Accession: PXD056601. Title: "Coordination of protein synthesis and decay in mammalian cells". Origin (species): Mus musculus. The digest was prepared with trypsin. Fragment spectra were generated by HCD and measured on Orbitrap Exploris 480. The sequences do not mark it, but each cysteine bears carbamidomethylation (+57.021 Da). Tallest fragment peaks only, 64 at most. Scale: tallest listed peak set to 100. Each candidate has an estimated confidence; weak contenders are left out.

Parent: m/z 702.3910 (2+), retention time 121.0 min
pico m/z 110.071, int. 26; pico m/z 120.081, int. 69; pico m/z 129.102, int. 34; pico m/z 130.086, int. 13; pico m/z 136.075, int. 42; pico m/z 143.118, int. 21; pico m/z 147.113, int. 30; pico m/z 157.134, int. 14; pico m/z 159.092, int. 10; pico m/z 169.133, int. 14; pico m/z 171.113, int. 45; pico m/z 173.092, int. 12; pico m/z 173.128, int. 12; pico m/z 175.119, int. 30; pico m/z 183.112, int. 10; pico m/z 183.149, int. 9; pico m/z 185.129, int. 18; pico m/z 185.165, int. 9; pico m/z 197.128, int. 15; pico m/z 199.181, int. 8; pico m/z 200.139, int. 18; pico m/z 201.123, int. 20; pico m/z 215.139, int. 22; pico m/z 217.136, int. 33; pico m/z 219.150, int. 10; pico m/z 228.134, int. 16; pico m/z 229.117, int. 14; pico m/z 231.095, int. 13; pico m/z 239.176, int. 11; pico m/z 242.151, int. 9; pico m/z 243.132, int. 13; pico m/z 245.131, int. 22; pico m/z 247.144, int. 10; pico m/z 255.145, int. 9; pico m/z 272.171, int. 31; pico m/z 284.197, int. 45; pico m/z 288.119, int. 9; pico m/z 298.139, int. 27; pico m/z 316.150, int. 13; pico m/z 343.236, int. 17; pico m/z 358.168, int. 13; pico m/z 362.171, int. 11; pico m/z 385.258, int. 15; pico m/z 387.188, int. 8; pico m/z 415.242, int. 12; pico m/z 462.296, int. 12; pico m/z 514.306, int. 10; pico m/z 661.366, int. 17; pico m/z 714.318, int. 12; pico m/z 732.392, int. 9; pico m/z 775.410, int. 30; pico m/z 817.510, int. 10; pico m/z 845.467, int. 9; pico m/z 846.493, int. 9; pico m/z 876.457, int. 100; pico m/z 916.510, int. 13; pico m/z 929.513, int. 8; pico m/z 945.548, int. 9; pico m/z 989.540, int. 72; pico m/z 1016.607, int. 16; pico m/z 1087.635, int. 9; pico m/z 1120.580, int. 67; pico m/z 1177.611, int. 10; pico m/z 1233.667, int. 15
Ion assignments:
ion	m/z
y1	175.119
y2	272.171
y3	385.258
y5	661.366
y6	775.410
y7	876.457
y8	989.540
y9	1120.580
y10	1233.667
b2	171.113
b3	284.197
b4	415.242
y2-NH3	255.145
a2	143.118
int. AI-CO	157.134
int. AI	185.129
int. IT-H2O	197.128
int. IT	215.139
int. IM-CO	217.136
int. EL	243.132
int. IM	245.131
Imm-F	120.081
Proposed peptide: VAIMITNFELPR (firm, 99%)
Modifications: none
Monoisotopic mass: 1402.7643 Da
Precursor mass error: +2.3 ppm
Bond coverage: 9 of 11
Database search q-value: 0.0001
From protein: Anoctamin-6 (Ano6, Q6P9J9)
Protein positions: 531-542
Taxon: Mus musculus
Order not fixed by the main ion series: V1-A2, F8-E9